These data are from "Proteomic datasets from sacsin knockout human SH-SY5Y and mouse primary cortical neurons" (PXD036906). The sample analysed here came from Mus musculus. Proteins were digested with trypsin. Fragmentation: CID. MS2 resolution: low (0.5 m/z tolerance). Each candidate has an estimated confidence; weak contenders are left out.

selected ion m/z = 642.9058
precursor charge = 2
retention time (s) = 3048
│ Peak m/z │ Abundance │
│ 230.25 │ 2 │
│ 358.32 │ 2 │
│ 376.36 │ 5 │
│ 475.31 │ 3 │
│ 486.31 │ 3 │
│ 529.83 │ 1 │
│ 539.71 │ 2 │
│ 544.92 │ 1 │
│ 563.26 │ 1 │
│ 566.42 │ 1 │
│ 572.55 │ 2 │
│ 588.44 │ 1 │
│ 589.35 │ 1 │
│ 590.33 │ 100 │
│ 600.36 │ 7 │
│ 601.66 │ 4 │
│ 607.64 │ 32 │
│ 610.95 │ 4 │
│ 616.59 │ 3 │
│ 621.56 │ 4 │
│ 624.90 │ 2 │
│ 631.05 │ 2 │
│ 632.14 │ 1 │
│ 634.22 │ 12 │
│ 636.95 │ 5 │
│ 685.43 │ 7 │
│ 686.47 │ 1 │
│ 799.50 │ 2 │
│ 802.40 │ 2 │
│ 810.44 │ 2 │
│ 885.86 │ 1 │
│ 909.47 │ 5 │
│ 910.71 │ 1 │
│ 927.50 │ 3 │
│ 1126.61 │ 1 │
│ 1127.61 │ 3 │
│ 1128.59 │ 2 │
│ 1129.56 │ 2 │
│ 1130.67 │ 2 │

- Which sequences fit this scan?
  [TMT6plex]-QQNPLVK[TMT6plex], probability 99%

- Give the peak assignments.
  376.36,y1
475.31,y2
486.31,b2
588.44,y3
600.36,b3
634.22,precursor-H2O^2
685.43,y4
686.47,y4 iso1
799.50,y5
810.44,b5
909.47,b6
927.50,y6